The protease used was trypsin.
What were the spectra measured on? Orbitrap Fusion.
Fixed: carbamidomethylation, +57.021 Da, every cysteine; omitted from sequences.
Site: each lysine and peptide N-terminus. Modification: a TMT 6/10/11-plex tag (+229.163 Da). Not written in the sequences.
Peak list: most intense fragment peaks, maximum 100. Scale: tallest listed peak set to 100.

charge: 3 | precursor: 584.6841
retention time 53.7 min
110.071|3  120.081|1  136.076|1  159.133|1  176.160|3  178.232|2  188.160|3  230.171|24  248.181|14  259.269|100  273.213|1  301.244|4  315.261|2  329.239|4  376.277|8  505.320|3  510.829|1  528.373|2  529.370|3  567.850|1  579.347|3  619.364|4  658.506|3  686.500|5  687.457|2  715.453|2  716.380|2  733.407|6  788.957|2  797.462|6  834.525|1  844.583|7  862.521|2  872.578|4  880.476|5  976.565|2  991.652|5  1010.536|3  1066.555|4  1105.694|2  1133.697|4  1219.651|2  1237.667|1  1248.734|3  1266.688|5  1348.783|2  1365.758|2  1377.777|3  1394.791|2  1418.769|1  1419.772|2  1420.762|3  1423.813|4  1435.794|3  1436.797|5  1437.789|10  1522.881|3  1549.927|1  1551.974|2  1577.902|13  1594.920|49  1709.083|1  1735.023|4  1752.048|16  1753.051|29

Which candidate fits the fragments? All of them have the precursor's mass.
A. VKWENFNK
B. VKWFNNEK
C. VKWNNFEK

Choose B, VKWFNNEK. Totals of matched b and y ions: 7 for A, 11 for B and 8 for C.

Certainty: 0.99
Peak labels:
120.081: imm F
230.171: whole tag
301.244: a1
329.239: b1
376.277: y1
505.320: y2
619.364: y3
658.506: a2
686.500: b2
716.380: y4-NH3
733.407: y4
844.583: a3
872.578: b3
880.476: y5
1066.555: y6
1105.694: a5
1133.697: b5
1423.813: y7
1752.048: p
1753.051: p iso1